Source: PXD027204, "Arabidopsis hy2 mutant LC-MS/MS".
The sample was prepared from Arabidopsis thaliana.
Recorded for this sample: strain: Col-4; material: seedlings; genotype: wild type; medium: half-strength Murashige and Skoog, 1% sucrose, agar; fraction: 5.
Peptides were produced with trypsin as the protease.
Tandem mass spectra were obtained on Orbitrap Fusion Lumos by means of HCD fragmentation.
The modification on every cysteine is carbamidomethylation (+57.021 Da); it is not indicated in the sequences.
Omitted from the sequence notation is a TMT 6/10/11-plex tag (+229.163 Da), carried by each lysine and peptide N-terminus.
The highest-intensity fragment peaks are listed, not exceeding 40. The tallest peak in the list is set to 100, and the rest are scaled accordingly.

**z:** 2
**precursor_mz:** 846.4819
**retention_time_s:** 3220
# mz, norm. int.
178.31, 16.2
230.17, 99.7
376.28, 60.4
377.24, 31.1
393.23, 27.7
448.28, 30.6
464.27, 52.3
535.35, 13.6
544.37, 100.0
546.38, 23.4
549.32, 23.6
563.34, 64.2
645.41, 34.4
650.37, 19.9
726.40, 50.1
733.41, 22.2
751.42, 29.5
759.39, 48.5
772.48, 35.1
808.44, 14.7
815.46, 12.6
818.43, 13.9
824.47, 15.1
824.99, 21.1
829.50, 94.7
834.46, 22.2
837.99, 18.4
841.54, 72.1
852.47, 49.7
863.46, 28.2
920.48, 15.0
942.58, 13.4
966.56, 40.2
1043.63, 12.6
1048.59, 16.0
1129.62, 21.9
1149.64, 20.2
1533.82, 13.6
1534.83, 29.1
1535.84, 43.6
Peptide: YAVYHGPEGLK
Chance of being right: 99%
Modified residues: only the fixed ones | Formula: C74[13C]8H124N16[15N]2O20 | Matched intensity: 47% | Bonds covered: 8 of 10 | Cleavage: one end was not made by the enzyme | Order taken from the database: P7-E8, G9-L10
Peak assignments:
m/z 376.28: y1
m/z 546.38: y3
m/z 772.48: y5
m/z 829.50: y6
m/z 966.56: y7
m/z 1129.62: y8
m/z 650.37: y10^2
m/z 393.23: b1
m/z 464.27: b2
m/z 563.34: b3
m/z 726.40: b4
m/z 863.46: b5
m/z 920.48: b6
m/z 535.35: a3
m/z 230.17: whole tag